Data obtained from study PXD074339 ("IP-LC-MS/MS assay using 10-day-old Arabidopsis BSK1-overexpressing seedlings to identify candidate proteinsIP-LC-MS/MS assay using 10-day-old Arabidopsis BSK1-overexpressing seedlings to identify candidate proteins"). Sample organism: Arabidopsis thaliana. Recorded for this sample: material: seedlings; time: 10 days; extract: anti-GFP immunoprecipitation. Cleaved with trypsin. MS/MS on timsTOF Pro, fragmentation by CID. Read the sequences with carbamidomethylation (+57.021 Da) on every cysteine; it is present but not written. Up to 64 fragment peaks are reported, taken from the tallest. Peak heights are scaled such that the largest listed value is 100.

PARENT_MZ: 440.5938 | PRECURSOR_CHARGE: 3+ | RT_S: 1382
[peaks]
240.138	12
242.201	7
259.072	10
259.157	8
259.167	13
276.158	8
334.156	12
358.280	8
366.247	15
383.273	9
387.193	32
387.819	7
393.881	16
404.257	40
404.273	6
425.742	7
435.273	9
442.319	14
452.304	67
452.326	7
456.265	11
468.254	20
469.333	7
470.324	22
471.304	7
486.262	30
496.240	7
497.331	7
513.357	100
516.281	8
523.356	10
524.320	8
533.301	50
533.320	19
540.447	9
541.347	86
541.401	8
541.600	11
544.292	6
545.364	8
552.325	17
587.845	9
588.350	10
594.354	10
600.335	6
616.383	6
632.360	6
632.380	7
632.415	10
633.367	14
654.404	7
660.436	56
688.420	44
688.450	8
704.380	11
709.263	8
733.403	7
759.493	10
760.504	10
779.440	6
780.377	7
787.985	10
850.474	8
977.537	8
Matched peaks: 513.357 a5, 541.347 b5, 452.304 b4-H2O, 533.301 y4, 688.420 b6, 404.257 y3, 387.193 internal-EKE, 486.262 internal-VEKE, 366.247 b3-NH3, 383.273 b3, 516.281 y4-NH3, 276.158 y2, 850.474 y7, 524.320 b5-NH3, 425.742 y7^2, 242.201 a2, 632.360 y5, 779.440 y6
Candidate: RIISAFVEKEK
Est. probability: 99%
Theoretical neutral mass: 1318.7609 Da
Intensity explained: 51%
Bonds covered: 7 of 10
Precursor neutral mass: 1318.760 Da
Residues whose order the peaks leave open: R1-I3, E10-K11